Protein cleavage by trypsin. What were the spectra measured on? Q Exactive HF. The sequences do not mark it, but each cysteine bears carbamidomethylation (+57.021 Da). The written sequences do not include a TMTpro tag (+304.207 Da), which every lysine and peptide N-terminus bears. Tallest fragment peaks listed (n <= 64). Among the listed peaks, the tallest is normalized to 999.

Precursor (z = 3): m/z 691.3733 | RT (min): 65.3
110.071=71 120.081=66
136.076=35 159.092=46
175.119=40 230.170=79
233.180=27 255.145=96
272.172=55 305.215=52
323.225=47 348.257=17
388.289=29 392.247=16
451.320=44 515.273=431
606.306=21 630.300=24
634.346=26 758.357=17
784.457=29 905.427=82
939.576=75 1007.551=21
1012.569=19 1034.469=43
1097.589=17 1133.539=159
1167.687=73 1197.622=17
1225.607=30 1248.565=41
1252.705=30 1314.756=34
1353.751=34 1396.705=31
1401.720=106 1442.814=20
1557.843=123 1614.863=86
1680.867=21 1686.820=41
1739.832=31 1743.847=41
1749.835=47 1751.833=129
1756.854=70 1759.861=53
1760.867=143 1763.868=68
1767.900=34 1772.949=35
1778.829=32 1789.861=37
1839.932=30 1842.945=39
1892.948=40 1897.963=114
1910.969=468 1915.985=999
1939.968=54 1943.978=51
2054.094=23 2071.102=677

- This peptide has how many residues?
  A total of 12 residues.

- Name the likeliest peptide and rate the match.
  SKDVEFQDGWPR (confidence 0.99)

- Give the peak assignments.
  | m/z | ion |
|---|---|
| 175.119 | y1 |
| 272.172 | y2 |
| 515.273 | y4 |
| 630.300 | y5 |
| 758.357 | y6 |
| 905.427 | y7 |
| 1034.469 | y8 |
| 1133.539 | y9 |
| 1248.565 | y10 |
| 1680.867 | y11 |
| 392.247 | b1 |
| 939.576 | b3 |
| 1167.687 | b5 |
| 1314.756 | b6 |
| 1442.814 | b7 |
| 1557.843 | b8 |
| 1614.863 | b9 |
| 255.145 | y2-NH3 |
| 120.081 | immonium F |
| 159.092 | immonium W |
| 305.215 | tag ion |

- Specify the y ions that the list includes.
  y1, y2, y4, y5, y6, y7, y8, y9, y10 and y11.

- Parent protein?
  Signal-induced proliferation-associated 1 like 3 (Sipa1l3, F1LYG2), residues 140 to 151.

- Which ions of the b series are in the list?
  b1, b3, b5, b6, b7, b8 and b9.

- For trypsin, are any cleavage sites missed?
  1, located after K2.